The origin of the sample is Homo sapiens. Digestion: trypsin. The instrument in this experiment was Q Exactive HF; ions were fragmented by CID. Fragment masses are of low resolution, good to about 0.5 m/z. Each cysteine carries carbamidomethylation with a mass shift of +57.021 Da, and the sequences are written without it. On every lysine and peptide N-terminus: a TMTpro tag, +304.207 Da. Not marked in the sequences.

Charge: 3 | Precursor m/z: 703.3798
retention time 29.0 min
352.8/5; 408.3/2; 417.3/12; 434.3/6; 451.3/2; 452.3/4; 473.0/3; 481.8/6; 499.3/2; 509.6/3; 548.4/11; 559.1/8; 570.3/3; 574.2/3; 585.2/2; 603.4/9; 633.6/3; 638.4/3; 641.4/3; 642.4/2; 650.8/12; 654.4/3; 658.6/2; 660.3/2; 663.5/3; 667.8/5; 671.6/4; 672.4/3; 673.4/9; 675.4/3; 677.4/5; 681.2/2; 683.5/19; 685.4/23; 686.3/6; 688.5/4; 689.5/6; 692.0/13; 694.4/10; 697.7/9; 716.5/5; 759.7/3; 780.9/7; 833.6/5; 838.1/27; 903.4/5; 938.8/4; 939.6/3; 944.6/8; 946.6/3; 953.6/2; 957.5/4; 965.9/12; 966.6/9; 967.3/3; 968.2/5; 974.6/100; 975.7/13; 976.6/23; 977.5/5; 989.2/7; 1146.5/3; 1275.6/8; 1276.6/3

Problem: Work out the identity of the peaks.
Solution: 451.3 y1 +K, 548.4 y2 +P, 833.6 y4 +ER, 417.3 y4^2+, 603.4 y7^2+ +NEE, 716.5 y9^2+ +PE, 838.1 y11^2+ +SR, 559.1 y11^3+, 677.4 b3 +ESR, 903.4 b5 +PE, 1146.5 b7 +NE, 1275.6 b8 +E, 638.4 b8^2+, 780.9 b10^2+ +ER, 944.6 y5-H2O, 697.7 p-H2O^3+, 1276.6 b8 13C

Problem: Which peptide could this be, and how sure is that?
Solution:
#1 ESRPENEEERPK [99%]

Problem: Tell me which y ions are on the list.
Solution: y1, y2, y4, y7, y9 and y11.